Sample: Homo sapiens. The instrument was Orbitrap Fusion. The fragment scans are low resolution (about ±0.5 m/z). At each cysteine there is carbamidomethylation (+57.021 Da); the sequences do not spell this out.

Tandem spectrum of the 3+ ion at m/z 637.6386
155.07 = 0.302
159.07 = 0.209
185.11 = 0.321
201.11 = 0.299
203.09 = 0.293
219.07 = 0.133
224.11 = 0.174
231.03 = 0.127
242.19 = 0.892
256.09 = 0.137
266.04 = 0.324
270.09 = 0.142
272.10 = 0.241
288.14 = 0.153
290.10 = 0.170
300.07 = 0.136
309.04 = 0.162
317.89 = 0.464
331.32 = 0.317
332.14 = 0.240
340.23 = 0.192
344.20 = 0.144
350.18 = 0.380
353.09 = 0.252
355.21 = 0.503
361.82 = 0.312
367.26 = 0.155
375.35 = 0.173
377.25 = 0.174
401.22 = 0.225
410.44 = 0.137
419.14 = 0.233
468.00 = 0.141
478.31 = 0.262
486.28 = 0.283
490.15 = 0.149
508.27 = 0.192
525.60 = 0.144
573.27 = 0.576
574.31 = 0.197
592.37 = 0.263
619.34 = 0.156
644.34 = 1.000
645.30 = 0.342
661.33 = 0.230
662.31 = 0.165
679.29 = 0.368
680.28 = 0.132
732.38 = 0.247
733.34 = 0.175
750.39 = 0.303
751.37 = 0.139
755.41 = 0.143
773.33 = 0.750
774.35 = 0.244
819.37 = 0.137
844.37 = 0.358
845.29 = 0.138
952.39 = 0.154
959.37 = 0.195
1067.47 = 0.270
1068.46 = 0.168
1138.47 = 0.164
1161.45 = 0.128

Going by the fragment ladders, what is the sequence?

Precursor: m/z 637.6386; charge: 3+; neutral mass: 1909.894 Da.

y ions in order from the C-terminus, measured from water plus a proton (19.018):
y? 155.07: +136.05 = a gap, left open
y? 242.19: +87.12 = S
y? 355.21: +113.02 = L/I
y? 486.28: +131.07 = M
y? 573.27: +86.99 = S
y? 644.34: +71.07 = A
y? 773.33: +128.99 = E
y? 844.37: +71.04 = A
y? 959.37: +115.00 = D
y? 1161.45: +202.08 = maybe A + M, or D + S, or T + T; order not shown
The gap from the last y ion to the whole peptide (MH+) is 749.45, which corresponds to a gap, left open

b series from the N-terminal end, starting value H+ (1.007):
b? 350.18: +349.17 = maybe W + Y; order not shown
b? 478.31: +128.13 = K/Q
b? 592.37: +114.06 = N
b? 679.29: +86.92 = S
b? 750.39: +71.10 = A
b? 952.39: +202.00 = maybe A + M, or D + S, or T + T; order not shown
b? 1067.47: +115.08 = D
b? 1138.47: +71.00 = A

From these steps alone: [349.17 Da](K/Q)NSA[202.00 Da]DAEASMLS[136.05 Da]. Read L as L or I.

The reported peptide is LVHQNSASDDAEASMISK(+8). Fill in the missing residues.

The gap of 349.17 is LVH, calculated 349.211.
The gap of 202.00 is SD, calculated 202.059.
The gap of 136.05 is K(+8), calculated 136.109.
The peptide's calculated mass is 1909.893 Da.

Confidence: 99%
Fragment assignments:
155.07 y1+
242.19 y2+
355.21 y3+
486.28 y4+
573.27 y5+
644.34 y6+
773.33 y7+
844.37 y8+
959.37 y9+
1161.45 y11+
350.18 b3+
478.31 b4+
592.37 b5+
679.29 b6+
340.23 b6++
750.39 b7+
419.14 b8++
952.39 b9+
1067.47 b10+
1138.47 b11+
224.11 y2-H2O+
755.41 y7-H2O+
732.38 b7-H2O+
819.37 b8-H2O+
185.11 a2+
645.30 y6+ 13C
680.28 b6+ 13C
751.37 b7+ 13C
774.35 y7+ 13C
845.29 y8+ 13C
1068.46 b10+ 13C